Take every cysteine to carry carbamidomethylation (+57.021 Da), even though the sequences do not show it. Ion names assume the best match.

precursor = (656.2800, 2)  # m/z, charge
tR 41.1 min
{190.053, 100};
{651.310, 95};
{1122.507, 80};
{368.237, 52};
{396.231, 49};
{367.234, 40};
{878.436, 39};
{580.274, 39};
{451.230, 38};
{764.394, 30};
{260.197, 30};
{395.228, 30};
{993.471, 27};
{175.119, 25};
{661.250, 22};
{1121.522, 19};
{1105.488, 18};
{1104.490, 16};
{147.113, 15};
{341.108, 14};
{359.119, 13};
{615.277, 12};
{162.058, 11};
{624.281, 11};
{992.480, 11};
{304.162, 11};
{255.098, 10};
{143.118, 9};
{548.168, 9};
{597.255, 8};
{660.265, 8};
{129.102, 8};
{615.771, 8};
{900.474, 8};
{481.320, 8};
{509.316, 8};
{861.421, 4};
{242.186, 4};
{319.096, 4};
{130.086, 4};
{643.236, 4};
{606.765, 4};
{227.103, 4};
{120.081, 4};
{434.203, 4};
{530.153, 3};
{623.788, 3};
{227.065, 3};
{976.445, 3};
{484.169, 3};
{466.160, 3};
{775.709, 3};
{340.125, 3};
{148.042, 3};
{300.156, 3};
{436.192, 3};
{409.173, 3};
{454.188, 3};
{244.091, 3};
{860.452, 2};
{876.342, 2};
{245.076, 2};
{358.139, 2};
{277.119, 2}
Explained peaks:
175.119	y1
304.162	y2
451.230	y3
580.274	y4
651.310	y5
764.394	y6
878.436	y7
992.480	y8
1121.522	y9
434.203	y3-17
1104.490	y9-17
340.125	int. ENN-18
358.139	int. ENN
120.081	imm. F
1105.488	y9-17+i
Putative peptide: [Carbamyl]-M[Oxidation]ENNLAEFER [90%]
Modifications: carbamylation on the N-terminus and oxidation on M1 | Mass error: -8.1 ppm | Matched intensity: 35% | Bonds covered: 9 of 9 | Protein: HAUS augmin-like complex subunit 8 (HAUS8, Q9BT25) | Protein's organism: Homo sapiens | Residues whose order the peaks leave open: none

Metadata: The sample was taken from Homo sapiens. The protease here was trypsin. The spectra were recorded with HCD fragmentation.